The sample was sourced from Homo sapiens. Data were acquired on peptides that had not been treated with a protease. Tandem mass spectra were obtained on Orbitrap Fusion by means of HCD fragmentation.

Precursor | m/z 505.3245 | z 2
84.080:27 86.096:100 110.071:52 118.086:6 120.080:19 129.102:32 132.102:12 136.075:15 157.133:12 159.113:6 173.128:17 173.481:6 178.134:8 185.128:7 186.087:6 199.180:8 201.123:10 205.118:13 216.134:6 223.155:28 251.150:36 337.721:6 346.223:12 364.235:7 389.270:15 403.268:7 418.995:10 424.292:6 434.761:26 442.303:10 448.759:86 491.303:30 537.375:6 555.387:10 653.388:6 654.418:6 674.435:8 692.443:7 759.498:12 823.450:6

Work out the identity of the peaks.
m/z 84.080: imm. K-NH3
m/z 86.096: imm. L/I
m/z 110.071: imm. H
m/z 118.086: y(1)
m/z 173.128: internal LS-CO
m/z 201.123: internal LS
m/z 205.118: y(2)
m/z 216.134: internal SK
m/z 223.155: a(2)
m/z 251.150: b(2)
m/z 337.721: b(6)-H2O++
m/z 346.223: b(3)-H2O
m/z 364.235: b(3)
m/z 403.268: b(7)++
m/z 442.303: internal LLSK
m/z 674.435: b(6)-H2O
m/z 692.443: b(6)
m/z 759.498: y(7)

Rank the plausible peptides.
HLLSKLISV
ID confidence: 99%

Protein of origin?
Protein furry homolog-like (FRYL, O94915), residues 2078 to 2086.

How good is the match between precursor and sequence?
Compared with the calculated m/z (505.3239), the error amounts to +1.3 ppm.